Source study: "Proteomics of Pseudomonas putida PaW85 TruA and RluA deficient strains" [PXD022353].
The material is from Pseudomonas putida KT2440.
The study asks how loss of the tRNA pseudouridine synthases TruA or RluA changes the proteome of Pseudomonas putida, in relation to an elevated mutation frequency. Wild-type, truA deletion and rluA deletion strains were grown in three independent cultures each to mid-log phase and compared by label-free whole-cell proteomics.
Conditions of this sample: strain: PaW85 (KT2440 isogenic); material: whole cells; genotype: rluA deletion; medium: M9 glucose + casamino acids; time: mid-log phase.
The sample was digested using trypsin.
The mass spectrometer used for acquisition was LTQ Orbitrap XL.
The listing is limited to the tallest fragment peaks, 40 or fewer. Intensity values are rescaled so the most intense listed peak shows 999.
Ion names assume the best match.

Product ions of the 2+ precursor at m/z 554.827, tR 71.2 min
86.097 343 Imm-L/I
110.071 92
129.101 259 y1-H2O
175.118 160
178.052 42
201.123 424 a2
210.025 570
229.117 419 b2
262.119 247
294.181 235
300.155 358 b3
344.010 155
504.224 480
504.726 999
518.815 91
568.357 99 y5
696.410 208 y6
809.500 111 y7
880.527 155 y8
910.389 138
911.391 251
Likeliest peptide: DLALQARPPK [highly likely]
Modifications: none
Molecular formula: C49H85N15O14
Monoisotopic mass: 1107.6400 Da
Intensity explained: 41%
Backbone bonds with an ion: 4 of 9
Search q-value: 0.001
From protein: Phosphofructokinase (fruK, Q88PQ4)
Organism: Pseudomonas putida
Neutral mass: 1107.639 Da